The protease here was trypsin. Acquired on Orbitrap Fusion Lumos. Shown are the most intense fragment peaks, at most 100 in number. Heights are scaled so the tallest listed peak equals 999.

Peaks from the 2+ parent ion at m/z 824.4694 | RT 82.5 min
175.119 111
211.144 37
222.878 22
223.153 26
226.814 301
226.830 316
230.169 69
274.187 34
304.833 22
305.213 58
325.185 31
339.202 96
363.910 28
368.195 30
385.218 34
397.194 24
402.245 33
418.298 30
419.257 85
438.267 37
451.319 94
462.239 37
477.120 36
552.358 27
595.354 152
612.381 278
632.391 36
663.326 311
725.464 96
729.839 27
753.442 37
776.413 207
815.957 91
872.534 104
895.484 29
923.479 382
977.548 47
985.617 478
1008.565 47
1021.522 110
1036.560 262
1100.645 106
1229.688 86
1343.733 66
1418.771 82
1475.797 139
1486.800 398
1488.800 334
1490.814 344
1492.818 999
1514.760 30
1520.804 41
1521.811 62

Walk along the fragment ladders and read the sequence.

The neutral mass is 1646.924 Da for the 2+ precursor at m/z 824.4694.

The y ladder begins at 19.018 (water plus a proton) and is read from the C-terminus:
y1 175.119: +156.101 = R
y2 274.187: +99.068 = V
y3 402.245: +128.058 = Q
y5 612.381: +210.136 = possibly L/I + P
y6 725.464: +113.083 = L/I
y7 872.534: +147.070 = F
y8 985.617: +113.083 = L/I
y9 1100.645: +115.028 = D
y10 1229.688: +129.043 = E
Going from the last y ion to the whole peptide (MH+): 418.24 = N with the terminal +304.21

b-ion ladder, read starting at the N-terminus, from a single proton (1.007):
b1 419.257: +418.250 = N with the terminal +304.21
b3 663.326: +244.069 = possibly D + E, or M(+15.99) + P
b4 776.413: +113.087 = L/I
b5 923.479: +147.066 = F
b6 1036.560: +113.081 = L/I

Result: (tmtpro)-NEDLFL<210.136>QVR, incomplete where a mass is shown. L = Leu or Ile.

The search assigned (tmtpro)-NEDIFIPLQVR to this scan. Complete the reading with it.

Gap 210.136 -> PL (210.137)
The peptide's calculated mass is 1646.932 Da.

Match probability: 99%
Annotated peaks:
175.12	y1
274.19	y2
402.25	y3
612.38	y5
725.46	y6
872.53	y7
985.62	y8
1100.65	y9
1229.69	y10
419.26	b1
663.33	b3
776.41	b4
923.48	b5
1036.56	b6
385.22	y3-NH3
595.35	y5-NH3
895.48	a5
1008.57	a6
815.96	precursor-NH3^2
211.14	int. IP
339.20	int. PLQ
438.27	int. PLQV
305.21	intact tag